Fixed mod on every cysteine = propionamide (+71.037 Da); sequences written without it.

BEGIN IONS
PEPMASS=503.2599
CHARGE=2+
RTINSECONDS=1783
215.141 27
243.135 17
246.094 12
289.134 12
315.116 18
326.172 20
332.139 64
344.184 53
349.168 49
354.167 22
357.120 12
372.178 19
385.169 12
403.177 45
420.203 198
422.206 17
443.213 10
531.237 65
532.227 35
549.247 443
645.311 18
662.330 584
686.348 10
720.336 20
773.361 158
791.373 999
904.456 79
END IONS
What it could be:
#1 TLEIEACR - 0.99
Modified residues: only the fixed ones
Error: +9.1 ppm
Backbone bonds with an ion: 6 of 7
Protein: Neurofilament light polypeptide (NEFL, P07196)
Peak assignments:
mz,ion
349.168,y2 +CR
420.203,y3 +A
549.247,y4 +E
662.330,y5 +I
791.373,y6 +E
904.456,y7 +L
215.141,b2 +TL
344.184,b3 +E
332.139,y2-17
403.177,y3-17
531.237,y4-18
532.227,y4-17
645.311,y5-17
773.361,y6-18
326.172,b3-18
243.135,internal-LE
354.167,internal-EIE-18
372.178,internal-EIE
443.213,internal-EIEA

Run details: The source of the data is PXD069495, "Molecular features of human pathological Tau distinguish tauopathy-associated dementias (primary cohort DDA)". Sample origin: Homo sapiens. Pathological Tau was isolated from post-mortem brains of people with different tauopathies (Alzheimer disease, familial AD, chronic traumatic encephalopathy, corticobasal degeneration, Pick's disease, progressive supranuclear palsy, dementia with Lewy bodies) and healthy controls to map disease-specific post-translational modifications. This subset holds data-dependent acquisition runs of sarkosyl-insoluble Tau fractions from Alzheimer disease and chronic traumatic encephalopathy cases. The sample: material: cerebral cortex; clinical group: Alzheimer disease; extract: sarkosyl-insoluble fraction. Enzymatic digestion was performed using trypsin. The measurements were made on timsTOF Pro.